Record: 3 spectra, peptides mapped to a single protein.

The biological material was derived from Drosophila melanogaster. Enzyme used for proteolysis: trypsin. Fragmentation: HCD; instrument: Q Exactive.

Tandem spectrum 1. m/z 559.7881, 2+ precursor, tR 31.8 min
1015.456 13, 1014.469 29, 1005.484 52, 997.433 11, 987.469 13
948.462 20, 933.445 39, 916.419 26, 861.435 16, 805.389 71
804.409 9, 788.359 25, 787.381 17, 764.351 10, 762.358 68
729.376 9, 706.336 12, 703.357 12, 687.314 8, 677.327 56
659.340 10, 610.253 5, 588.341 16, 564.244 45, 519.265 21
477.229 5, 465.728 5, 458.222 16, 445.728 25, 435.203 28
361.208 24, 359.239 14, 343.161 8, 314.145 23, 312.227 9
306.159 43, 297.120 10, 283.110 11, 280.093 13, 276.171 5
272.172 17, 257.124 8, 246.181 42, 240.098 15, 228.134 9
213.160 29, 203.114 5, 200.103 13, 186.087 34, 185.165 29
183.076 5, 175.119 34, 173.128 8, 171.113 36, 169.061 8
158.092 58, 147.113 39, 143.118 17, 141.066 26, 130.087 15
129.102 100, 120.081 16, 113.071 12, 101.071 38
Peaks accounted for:
147.11  y1
246.18  y2
361.21  y3
703.36  y6
804.41  y7
861.44  y8
948.46  y9
1005.48  y10
171.11  b2
129.10  y1-18
130.09  y1-17
787.38  y7-17
465.73  y9-18^2
987.47  y10-18
143.12  a2
343.16  internal-DNI
Candidates:
1) IGSGTDNIDVK - 0.99

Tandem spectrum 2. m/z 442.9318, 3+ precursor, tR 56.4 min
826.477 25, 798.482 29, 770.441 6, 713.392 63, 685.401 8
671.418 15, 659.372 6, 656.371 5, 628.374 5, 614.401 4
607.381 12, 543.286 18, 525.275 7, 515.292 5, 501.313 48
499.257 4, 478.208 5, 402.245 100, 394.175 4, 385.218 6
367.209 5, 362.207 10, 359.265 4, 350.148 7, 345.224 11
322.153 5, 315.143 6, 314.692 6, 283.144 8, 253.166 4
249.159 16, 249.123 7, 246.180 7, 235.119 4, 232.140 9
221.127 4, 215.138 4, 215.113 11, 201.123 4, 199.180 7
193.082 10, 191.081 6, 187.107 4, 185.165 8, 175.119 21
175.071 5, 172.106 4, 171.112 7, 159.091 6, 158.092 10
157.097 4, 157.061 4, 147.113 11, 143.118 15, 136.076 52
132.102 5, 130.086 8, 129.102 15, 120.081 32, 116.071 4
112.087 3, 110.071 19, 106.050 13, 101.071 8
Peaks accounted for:
175.12  y1
232.14  y2
345.22  y3
402.25  y4
501.31  y5
614.40  y6
671.42  y7
543.29  b5
656.37  b6
713.39  b7
826.48  b8
158.09  y1-17
215.11  y2-17
385.22  y4-17
253.17  b2-17
525.28  b5-18
515.29  a5
628.37  a6
685.40  a7
798.48  a8
129.10  internal-VG-28
143.12  internal-LG-28
157.10  internal-VG
171.11  internal-LG
215.14  internal-TL
112.09  Imm-R-17
Candidates:
1) IRGDTLGLVGLGR - 0.99

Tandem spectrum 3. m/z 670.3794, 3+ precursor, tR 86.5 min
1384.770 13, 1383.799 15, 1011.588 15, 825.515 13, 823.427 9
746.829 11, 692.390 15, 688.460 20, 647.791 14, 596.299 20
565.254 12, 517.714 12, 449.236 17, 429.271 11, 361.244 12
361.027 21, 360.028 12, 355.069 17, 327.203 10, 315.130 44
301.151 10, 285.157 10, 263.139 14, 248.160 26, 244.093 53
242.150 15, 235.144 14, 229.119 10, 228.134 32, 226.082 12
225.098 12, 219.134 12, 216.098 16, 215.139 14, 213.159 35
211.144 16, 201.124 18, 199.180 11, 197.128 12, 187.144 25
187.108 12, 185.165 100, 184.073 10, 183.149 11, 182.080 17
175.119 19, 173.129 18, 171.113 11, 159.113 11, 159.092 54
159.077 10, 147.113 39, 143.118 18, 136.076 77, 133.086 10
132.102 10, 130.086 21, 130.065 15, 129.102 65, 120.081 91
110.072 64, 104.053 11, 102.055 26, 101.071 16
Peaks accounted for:
147.11  y1
248.16  y2
361.24  y3
688.46  y6
825.52  y7
1011.59  y8
1383.80  y12
692.39  y12^2
213.16  b2
327.20  b3
129.10  y1-18
130.09  y1-17
185.17  a2
228.13  internal-AVG
242.15  internal-GAL
315.13  internal-NEA
102.06  Imm-E
104.05  Imm-M
110.07  Imm-H
159.09  Imm-W
Candidates:
1) VLNEAVGALMWHTIILTK - 0.99

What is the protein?
C-terminal-binding protein (CtBP, O46036).

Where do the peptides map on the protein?
VLNEAVGALMWHTIILTK (66-83), IGSGTDNIDVK (98-108), IRGDTLGLVGLGR (172-184).

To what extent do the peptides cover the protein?
The covered part amounts to 42 of 476 residues (9%).